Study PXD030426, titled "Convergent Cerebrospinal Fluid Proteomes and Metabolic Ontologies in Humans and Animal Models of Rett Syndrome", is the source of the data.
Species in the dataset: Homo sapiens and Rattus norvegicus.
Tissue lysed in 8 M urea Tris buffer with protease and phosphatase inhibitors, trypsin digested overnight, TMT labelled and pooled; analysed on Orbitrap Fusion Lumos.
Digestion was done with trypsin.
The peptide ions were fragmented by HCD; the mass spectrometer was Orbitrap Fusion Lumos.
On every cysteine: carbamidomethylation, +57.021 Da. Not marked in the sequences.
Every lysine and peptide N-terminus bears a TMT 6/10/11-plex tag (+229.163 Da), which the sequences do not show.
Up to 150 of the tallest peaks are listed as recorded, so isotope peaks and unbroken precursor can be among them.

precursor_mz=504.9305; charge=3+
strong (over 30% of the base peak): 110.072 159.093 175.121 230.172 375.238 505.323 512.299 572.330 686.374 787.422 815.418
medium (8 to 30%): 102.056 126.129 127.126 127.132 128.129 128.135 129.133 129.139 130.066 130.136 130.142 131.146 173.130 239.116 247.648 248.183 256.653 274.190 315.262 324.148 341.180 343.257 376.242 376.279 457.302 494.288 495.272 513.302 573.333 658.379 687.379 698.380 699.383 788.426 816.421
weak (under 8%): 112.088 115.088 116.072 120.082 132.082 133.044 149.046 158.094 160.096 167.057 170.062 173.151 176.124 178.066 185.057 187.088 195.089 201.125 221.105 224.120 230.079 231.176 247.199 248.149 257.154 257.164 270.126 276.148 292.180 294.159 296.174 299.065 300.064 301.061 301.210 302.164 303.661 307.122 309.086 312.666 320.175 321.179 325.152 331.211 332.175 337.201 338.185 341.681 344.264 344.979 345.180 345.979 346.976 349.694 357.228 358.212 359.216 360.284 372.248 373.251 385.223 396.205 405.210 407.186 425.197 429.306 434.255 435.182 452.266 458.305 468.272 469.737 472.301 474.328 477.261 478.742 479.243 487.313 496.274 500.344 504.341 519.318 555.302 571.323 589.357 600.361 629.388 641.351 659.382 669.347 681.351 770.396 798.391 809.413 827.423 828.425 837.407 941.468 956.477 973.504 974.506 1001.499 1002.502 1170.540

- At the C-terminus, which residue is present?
  Arginine (R).

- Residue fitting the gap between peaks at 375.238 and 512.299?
  A gap of 137.061 fits histidine (H), residue mass 137.059.

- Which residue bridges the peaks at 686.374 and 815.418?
  A gap of 129.044 fits glutamate (E), residue mass 129.043.

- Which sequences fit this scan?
  LNDNEWHTVR
Conf.: 99%

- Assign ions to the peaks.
  y1 at 175.12; y2 at 274.19; y3 at 375.24; y4 at 512.30; y4^2 at 256.65; y5 at 698.38; y5^2 at 349.69; y6 at 827.42; y7 at 941.47; y9 at 1170.54; b1 at 343.26; b2 at 457.30; b3 at 572.33; b4 at 686.37; b5 at 815.42; b6 at 1001.50; y1-NH3 at 158.09; y2-NH3 at 257.16; y3-H2O at 357.23; y3-NH3 at 358.21; y4-H2O at 494.29; y4-NH3 at 495.27; y4-H2O^2 at 247.65; y5-NH3 at 681.35; y5-NH3^2 at 341.18; y6-H2O at 809.41; y6-H2O^2 at 405.21; b3-NH3 at 555.30; b4-NH3 at 669.35; b5-NH3 at 798.39; a1 at 315.26; a2 at 429.31; a4 at 658.38; a5 at 787.42; a6 at 973.50; int TV-CO at 173.13; int TV at 201.13; int HT-H2O at 221.11; int ND at 230.08; int HT at 239.12; int HTV-H2O at 320.18; int WH at 324.15; int HTV at 338.19; int WHT-H2O at 407.19; int WHT at 425.20; Imm-E at 102.06; Imm-H at 110.07; Imm-R-NH3 at 112.09; Imm-W at 159.09; whole tag at 230.17; reporter ion at 126.13; reporter ion at 127.13; reporter ion at 127.13; reporter ion at 128.13; reporter ion at 128.14; reporter ion at 129.13; reporter ion at 129.14; reporter ion at 130.14; reporter ion at 130.14; reporter ion at 131.15; Imm-W M+1 at 160.10; y1 M+1 at 176.12; whole tag M+1 at 231.18; y4-H2O^2 M+1 at 248.15; y4^2 M+1 at 257.15; int WH M+1 at 325.15; y5-NH3^2 M+1 at 341.68; b1 M+1 at 344.26; y3-NH3 M+1 at 359.22; y3 M+1 at 376.24; b2 M+1 at 458.31; y4-NH3 M+1 at 496.27; y4 M+1 at 513.30; b3 M+1 at 573.33; a4 M+1 at 659.38; b4 M+1 at 687.38; y5 M+1 at 699.38; a5 M+1 at 788.43; b5 M+1 at 816.42; y6 M+1 at 828.43; a6 M+1 at 974.51; b6 M+1 at 1002.50

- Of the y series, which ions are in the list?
  y1, y2, y3, y4, y5, y6, y7 and y9.